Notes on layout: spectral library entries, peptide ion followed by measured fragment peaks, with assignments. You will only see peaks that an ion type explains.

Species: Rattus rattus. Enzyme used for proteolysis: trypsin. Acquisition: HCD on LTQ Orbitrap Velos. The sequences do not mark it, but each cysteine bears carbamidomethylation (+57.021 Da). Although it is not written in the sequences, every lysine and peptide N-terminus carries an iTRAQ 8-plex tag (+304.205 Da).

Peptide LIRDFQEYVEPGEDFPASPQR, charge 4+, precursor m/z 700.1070
102.055 8 immonium E
136.076 23 immonium Y
141.102 8 PA-CO internal
155.081 12 PG internal
169.097 8 PA internal
175.119 18 y1
187.071 6 GE internal
226.119 6 PQ internal
256.130 7 PAS internal
284.124 18 EPG internal
302.098 10 GED internal
328.180 26 y6^2
383.204 14 y3-NH3
399.151 49 PGED internal
400.230 14 y3
418.294 11 b1
487.262 23 y4
539.319 17 b6^2
558.299 27 y5
603.841 77 b7^2
638.323 6 y6-NH3
655.352 100 y6
685.373 55 b8^2
734.907 13 b9^2
735.408 17 b9^2 13C
799.429 17 b10^2
799.929 21 b10^2 13C
802.418 13 y7
917.443 7 y8
998.498 6 b14^2
1206.675 11 b7
P(correct): 99%

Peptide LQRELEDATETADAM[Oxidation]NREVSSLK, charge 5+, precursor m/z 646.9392
102.055 14 immonium E
305.210 11 cleaved tag
418.293 24 b1
451.315 96 y1
537.316 15 b6^2
564.399 14 y2
594.829 100 b7^2
630.347 51 b8^2
671.865 44 b9-H2O^2
680.870 34 b9^2
695.902 10 y10-CH4SO^2
727.900 10 y10^2
736.388 9 b10-H2O^2
738.462 10 y4
745.393 37 b10^2
753.414 14 y11-CH4SO^2
785.411 17 y11^2
786.910 20 b11-H2O^2
795.916 9 b11^2
798.721 9 b18^3
888.946 10 b13^2
P(correct): 99%

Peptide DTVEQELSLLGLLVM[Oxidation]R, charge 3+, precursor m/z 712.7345
102.055 11 immonium E
175.119 11 y1
201.123 7 TV internal
240.098 10 EQ-H2O internal
258.108 21 EQ internal
322.154 8 y2
357.225 12 y3-CH4SO
420.236 14 b1
421.222 24 y3
470.309 14 y4-CH4SO
521.284 16 b2
534.307 21 y4
583.393 13 y5-CH4SO
620.353 54 b3
640.414 92 y6-CH4SO
647.391 16 y5
704.413 100 y6
749.395 48 b4
753.497 39 y7-CH4SO
817.496 39 y7
866.583 12 y8-CH4SO
877.453 48 b5
930.581 9 y8
953.614 23 y9-CH4SO
1006.496 70 b6
1017.612 20 y9
1119.578 11 b7
1188.602 44 b8-H2O
1206.611 11 b8
P(correct): 99%

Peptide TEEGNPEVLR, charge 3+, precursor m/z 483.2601
102.055 44 immonium E
158.093 14 y1-NH3
175.120 74 y1
271.178 19 y2-NH3
288.205 18 y2
307.188 24 y5^2
387.274 43 y3
406.259 21 b1
498.306 26 y4-H2O
516.317 54 y4
535.302 37 b2
613.369 100 y5
664.345 13 b3
835.416 15 b5
P(correct): 99%